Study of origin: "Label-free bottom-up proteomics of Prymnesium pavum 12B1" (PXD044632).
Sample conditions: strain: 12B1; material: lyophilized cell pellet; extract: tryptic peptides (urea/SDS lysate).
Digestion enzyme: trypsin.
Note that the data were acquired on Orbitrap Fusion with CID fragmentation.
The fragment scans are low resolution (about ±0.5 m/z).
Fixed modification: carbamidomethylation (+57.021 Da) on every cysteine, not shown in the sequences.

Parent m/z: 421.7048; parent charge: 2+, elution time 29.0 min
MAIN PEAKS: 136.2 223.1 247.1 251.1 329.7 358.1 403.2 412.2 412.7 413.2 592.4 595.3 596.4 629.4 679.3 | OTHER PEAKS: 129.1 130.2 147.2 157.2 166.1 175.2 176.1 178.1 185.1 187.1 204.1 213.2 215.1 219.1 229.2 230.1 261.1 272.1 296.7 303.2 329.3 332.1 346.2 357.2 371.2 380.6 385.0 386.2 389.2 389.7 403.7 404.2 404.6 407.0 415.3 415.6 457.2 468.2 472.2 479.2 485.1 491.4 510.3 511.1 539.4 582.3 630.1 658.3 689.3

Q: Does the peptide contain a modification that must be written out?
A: Yes, this peptide carries oxidation on M4.

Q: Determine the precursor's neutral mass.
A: 841.395 Da. Working: subtract the proton mass 1.00728 from the m/z, then multiply by 2.

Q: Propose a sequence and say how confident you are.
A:
* YSLM[Oxidation]AGGK 99%

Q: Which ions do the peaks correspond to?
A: 147.2 (y1); 204.1 (y2); 261.1 (y3); 332.1 (y4); 479.2 (y5); 592.4 (y6); 296.7 (y6^2); 679.3 (y7); 251.1 (b2); 582.3 (b5); 129.1 (y1-H2O); 187.1 (y2-NH3); 346.2 (b3-H2O); 223.1 (a2); 412.7 (precursor-H2O^2)